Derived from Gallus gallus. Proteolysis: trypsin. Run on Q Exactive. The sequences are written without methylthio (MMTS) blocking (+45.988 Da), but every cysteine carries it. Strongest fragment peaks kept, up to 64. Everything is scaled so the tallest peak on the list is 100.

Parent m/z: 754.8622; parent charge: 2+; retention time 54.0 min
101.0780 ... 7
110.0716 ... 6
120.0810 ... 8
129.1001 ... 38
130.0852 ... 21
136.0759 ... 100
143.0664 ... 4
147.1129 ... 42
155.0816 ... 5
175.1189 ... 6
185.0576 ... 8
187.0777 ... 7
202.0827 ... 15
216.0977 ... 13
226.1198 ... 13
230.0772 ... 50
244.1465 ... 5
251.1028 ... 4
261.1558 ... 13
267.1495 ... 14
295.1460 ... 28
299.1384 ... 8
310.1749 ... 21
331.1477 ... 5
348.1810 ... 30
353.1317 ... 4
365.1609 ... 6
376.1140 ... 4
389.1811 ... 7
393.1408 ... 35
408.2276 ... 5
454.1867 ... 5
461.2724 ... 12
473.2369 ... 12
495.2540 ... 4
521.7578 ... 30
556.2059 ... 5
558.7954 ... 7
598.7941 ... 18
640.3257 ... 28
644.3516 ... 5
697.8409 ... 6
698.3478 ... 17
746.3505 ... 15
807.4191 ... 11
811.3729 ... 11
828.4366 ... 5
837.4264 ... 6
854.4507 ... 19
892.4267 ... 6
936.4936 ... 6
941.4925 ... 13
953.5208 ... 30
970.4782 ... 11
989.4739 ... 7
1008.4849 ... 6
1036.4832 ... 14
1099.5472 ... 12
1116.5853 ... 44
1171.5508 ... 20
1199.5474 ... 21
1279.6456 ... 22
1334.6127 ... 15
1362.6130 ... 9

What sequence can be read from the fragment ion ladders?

The neutral mass calculated from the precursor m/z 754.8622 and charge 2+ is 1507.710 Da.

y series, read from the C-terminus, starting from water plus a proton (19.018):
y1 147.1129: +128.0951 = K
y2 310.1749: +163.0620 = Y
y3 473.2369: +163.0620 = Y
y5 698.3478: +225.1109 = a gap that may be P + Q (this step gives no order)
y6 854.4507: +156.1029 = R
y7 953.5208: +99.0701 = V
y8 1116.5853: +163.0645 = Y
y9 1279.6456: +163.0603 = Y
Interval from the last y ion to the full peptide (MH+): 229.07 = a gap that may be D + N (this step gives no order)

With a proton (1.007) as the starting point, the b ladder from the N-terminus reads:
b2 230.0772: +229.0699 = a gap that may be D + N (this step gives no order)
b3 393.1408: +163.0636 = Y
b4 556.2059: +163.0651 = Y
b6 811.3729: +255.1670 = a gap that may be R + V (this step gives no order)
b8 1036.4832: +225.1103 = a gap that may be P + Q (this step gives no order)
b9 1199.5474: +163.0642 = Y
b10 1362.6130: +163.0656 = Y
What remains between the final b ion and the whole peptide (MH+, less water)? 128.09 = K

Sequence with mass gaps: [229.0699 Da]YYVR[225.1103 Da]YYK.

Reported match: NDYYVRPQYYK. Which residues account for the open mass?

229.0699 Da is ND, whose residues add up to 229.070.
225.1103 Da is PQ, whose residues add up to 225.111.
Calculated mass 1507.710 Da; observed 1507.710 Da.

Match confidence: near certain
Interpreted peaks:
- 147.1129: y_1+
- 310.1749: y_2+
- 473.2369: y_3+
- 698.3478: y_5+
- 854.4507: y_6+
- 953.5208: y_7+
- 1116.5853: y_8+
- 558.7954: y_8++
- 1279.6456: y_9+
- 640.3257: y_9++
- 697.8409: y_10++
- 230.0772: b_2+
- 393.1408: b_3+
- 556.2059: b_4+
- 811.3729: b_6+
- 1036.4832: b_8+
- 1199.5474: b_9+
- 1362.6130: b_10+
- 130.0852: y_1-NH3+
- 837.4264: y_6-NH3+
- 936.4936: y_7-NH3+
- 1099.5472: y_8-NH3+
- 376.1140: b_3-NH3+
- 202.0827: a_2+
- 1008.4849: a_8+
- 1171.5508: a_9+
- 1334.6127: a_10+
- 746.3505: precursor-NH3++
- 226.1198: internal PQ
- 389.1811: internal PQY
- 136.0759: imm(Y)